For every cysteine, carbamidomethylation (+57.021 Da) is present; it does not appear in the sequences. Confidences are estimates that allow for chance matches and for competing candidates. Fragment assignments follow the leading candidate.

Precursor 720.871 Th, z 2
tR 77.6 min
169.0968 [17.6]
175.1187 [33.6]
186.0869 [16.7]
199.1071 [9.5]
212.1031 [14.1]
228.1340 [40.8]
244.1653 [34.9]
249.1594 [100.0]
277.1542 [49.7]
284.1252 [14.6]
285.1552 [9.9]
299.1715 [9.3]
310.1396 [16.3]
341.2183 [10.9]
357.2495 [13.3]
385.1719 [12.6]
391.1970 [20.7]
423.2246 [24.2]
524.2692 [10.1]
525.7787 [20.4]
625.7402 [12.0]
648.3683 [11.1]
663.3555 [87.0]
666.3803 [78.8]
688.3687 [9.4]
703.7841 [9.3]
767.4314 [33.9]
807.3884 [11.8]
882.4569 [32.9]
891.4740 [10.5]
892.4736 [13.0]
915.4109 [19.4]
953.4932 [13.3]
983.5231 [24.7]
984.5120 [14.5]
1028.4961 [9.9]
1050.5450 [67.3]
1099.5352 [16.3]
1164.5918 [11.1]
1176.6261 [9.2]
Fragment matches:
244.1653	y2 +PK
357.2495	y3 +L
666.3803	y6 +PPD
767.4314	y7 +T
882.4569	y8 +D
953.4932	y9 +A
1050.5450	y10 +P
525.7787	y10²⁺
1164.5918	y11 +N
277.1542	b2 +YL
391.1970	b3 +N
648.3683	y6-H2O
249.1594	a2
169.0968	internal PA
199.1071	internal TP
212.1031	internal NP
228.1340	internal LN
284.1252	internal PAD
310.1396	internal PPD
385.1719	internal PADT
423.2246	internal PPDL
Top hit: YLNPADTPPDLPK
Certainty: secure
Runners-up: none in contention
Modified residues: none; Elemental formula: C66H101N15O21; Theoretical neutral mass: 1439.7296 Da; Backbone bonds with an ion: 8 of 12; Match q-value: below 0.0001; Organism: Ruegeria pomeroyi; Precursor neutral mass: 1439.727 Da; Residues the ladder does not order: Y1-L2, P8-D10, P12-K13

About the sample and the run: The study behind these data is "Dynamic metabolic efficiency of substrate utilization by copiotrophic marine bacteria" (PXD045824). Organisms in this study: Alteromonas macleodii and Ruegeria pomeroyi DSS-3. Conditions of this sample: strain: DSS-3; material: cells; medium: acetate. Digestion enzyme: trypsin. Which instrument? Orbitrap Fusion.